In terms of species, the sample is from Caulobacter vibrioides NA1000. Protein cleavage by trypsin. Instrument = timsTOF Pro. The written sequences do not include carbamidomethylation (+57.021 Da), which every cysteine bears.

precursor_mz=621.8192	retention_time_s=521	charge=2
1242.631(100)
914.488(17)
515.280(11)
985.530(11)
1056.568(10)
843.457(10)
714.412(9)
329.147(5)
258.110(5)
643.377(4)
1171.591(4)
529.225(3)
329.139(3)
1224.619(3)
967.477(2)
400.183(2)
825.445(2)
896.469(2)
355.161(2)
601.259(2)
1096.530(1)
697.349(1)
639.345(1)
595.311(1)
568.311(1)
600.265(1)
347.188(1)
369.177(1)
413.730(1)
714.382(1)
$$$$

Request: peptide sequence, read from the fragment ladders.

The precursor has m/z 621.8192 and charge 2+, which gives a neutral mass of 1241.624 Da.

y ladder as read from the C-terminus, with water plus a proton (19.018) as the base:
y ion 347.188: +328.170 = an open gap
y ion 515.280: +168.092 = tentatively A + P, order unknown
y ion 643.377: +128.097 = K
y ion 714.412: +71.035 = A
y ion 843.457: +129.045 = E
y ion 914.488: +71.031 = A
y ion 985.530: +71.042 = A
y ion 1056.568: +71.038 = A
y ion 1171.591: +115.023 = D
Taking the last y ion from MH+ leaves 71.04 = A

With a proton (1.007) as the starting point, the b ladder from the N-terminus reads:
b ion 258.110: +257.103 = tentatively A + W, or C(+57.02) + P, or E + Q, order unknown
b ion 329.147: +71.037 = A
b ion 400.183: +71.036 = A
b ion 529.225: +129.042 = E
b ion 600.265: +71.040 = A
b ion 967.477: +367.212 = an open gap
b ion 1096.530: +129.053 = E
Remainder from the last b ion to MH+ minus water: 128.09 = K

Joining the ladders at b 967.477 and y 347.188: 71.03 = A

Sequence with mass gaps: ADAAAEAK<168.092>AEK.

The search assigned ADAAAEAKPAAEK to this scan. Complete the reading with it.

168.092 Da is PA, whose residues add up to 168.090.
Its calculated mass is 1241.625 Da, and the precursor gives 1241.624.

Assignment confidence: confident
Peak labels:
prec 1242.631
y9 914.488
y5 515.280
y10 985.530
y11 1056.568
y8 843.457
y7 714.412
b4 329.147
b3 258.110
y6 643.377
y12 1171.591
b6 529.225
b11 967.477
b5 400.183
y8-H2O 825.445
y9-H2O 896.469
b12 1096.530
b7 600.265
y3 347.188
internal PAAE 369.177